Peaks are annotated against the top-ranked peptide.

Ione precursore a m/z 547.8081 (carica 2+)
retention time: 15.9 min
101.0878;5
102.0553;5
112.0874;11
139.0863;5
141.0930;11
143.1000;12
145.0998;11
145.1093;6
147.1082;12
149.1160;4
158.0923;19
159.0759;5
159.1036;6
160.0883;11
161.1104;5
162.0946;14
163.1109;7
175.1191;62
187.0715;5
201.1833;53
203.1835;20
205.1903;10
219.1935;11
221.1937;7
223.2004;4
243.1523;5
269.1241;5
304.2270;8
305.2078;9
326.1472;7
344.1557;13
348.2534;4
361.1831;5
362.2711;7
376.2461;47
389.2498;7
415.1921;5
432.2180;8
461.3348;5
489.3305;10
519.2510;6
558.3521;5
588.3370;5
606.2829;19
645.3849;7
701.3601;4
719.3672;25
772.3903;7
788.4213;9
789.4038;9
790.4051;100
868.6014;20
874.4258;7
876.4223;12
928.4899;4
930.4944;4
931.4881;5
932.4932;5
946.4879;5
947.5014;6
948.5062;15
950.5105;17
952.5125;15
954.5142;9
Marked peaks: 175.1191 is y1, 361.1831 is y3, 432.2180 is y4, 519.2510 is y5, 606.2829 is y6, 719.3672 is y7, 376.2461 is b1, 489.3305 is b2, 158.0923 is y1-NH3, 344.1557 is y3-NH3, 415.1921 is y4-NH3, 701.3601 is y7-H2O, 558.3521 is b3-H2O, 645.3849 is b4-H2O, 348.2534 is a1, 461.3348 is a2, 102.0553 is E immonium, 112.0874 is R-NH3 immonium
Top hit: [iTRAQ8plex]-ALSSAGER [high]
PTMs: an iTRAQ 8-plex tag on the N-terminus
Formula: C38[13C]7H79N14[15N]O16
Backbone bonds with an ion: 6 of 7
Source protein: Laminin subunit beta-2 (LAMB2, P55268)
Residues the ladder does not order: G6-E7

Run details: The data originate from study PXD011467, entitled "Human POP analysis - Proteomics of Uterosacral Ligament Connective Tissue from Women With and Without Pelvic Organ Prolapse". organism=Homo sapiens. The study looks for proteins that differ in uterosacral ligament connective tissue between women with pelvic organ prolapse and control women. Tissue from four prolapse patients and four controls was labelled with iTRAQ, and the labelled samples were pooled and analysed together; candidates were checked by western blot. Conditions of this sample: material: uterosacral ligament connective tissue. Protein digestion was performed with trypsin. Instrument: Q Exactive.